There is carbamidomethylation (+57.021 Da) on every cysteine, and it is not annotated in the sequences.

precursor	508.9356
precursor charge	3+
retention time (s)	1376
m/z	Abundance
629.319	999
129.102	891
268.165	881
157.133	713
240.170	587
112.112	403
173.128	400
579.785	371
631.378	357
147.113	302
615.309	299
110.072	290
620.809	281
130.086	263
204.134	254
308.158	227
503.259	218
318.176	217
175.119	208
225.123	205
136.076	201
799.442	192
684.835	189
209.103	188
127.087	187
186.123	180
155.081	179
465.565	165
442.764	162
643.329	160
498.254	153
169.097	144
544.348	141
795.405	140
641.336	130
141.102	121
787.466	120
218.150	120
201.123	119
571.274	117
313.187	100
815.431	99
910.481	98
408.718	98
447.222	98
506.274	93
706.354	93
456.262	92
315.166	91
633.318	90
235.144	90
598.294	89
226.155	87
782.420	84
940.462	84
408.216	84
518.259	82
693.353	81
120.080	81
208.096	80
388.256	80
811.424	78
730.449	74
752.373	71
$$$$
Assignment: [Delta:H(2)C(2)]-IQVYSRHPAENGK (good, 85%)
Modified residues: an acetaldehyde adduct on the N-terminus; Theoretical neutral mass: 1523.7845 Da; Error: +0.3 ppm; Matched intensity: 60%; Cleavages seen: 11 of 12; Source protein: Beta-2-microglobulin (B2M, P61769); Position in protein: 27-39; Species: Homo sapiens; Residues the ladder does not order: S5-R6
Fragment ions: 629.319 y11²⁺ | 129.102 y1-H2O | 268.165 b2 | 240.170 a2 | 112.112 a1 | 579.785 y10²⁺ | 147.113 y1 | 615.309 y6 | 110.072 imm(H) | 620.809 y11-NH3²⁺ | 130.086 y1-NH3 | 204.134 y2 | 308.158 y6²⁺ | 503.259 parent-NH3³⁺ | 318.176 y3 | 136.076 imm(Y) | 684.835 y12-NH3²⁺ | 186.123 y2-H2O | 498.254 y9²⁺ | 169.097 PA internal | 141.102 PA-CO internal | 571.274 y10-NH3²⁺ | 910.481 b7 | 447.222 y4 | 506.274 VYSR internal | 518.259 y5 | 693.353 y12²⁺ | 752.373 y7

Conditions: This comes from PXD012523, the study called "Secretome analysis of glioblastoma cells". Sample: Homo sapiens. Recorded for this sample: strain: LN308 glioblastoma cell line; material: conditioned medium (secretome); medium: serum-free DMEM; extract: ethanol-precipitated proteins, tryptic digest. The protein sample was treated with trypsin for digestion. Fragmentation was carried out by HCD, with Q Exactive as the instrument.